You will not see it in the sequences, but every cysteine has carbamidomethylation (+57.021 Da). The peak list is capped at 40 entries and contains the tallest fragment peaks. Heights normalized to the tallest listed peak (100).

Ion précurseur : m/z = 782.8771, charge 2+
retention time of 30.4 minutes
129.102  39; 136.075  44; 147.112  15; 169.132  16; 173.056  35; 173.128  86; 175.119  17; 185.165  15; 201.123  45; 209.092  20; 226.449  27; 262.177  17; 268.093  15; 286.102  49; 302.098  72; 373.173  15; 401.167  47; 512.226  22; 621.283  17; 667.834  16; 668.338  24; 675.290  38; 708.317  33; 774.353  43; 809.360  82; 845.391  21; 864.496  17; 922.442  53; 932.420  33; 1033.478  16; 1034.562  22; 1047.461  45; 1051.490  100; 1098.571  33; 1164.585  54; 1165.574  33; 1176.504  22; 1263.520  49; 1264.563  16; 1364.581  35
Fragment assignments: y1 +R (175.119); y5 (621.283); y6 +S (708.317); y7 +T (809.360); y8 +L (922.442); y9 +E (1051.490); y10 +I (1164.585); b2 +GD (173.056); b3 +E (302.098); b4 +V (401.167); y9-H2O (1033.478); a4 (373.173); precursor-NH3++ (774.353)
Proposed peptides:
1. GDEVIELTSSTEER (confidence 90%)
PTMs: none | Formula: C63H105N17O29 | Theoretical neutral mass: 1563.7264 Da | Bonds covered: 9 of 13 | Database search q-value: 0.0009 | Order not fixed by the main ion series: G1-D2, S10-E13

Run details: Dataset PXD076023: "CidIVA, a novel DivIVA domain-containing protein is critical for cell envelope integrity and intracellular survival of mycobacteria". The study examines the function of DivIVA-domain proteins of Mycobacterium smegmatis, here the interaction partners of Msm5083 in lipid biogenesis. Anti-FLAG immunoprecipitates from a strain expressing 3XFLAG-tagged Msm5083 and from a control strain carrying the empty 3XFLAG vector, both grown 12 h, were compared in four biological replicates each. Sample details: organism: Mycobacterium smegmatis; material: cell lysate immunoprecipitate; treatment: anti-FLAG pull-down; time: 12 h growth. The proteins were cleaved with trypsin. Measured on orbitrap (HCD).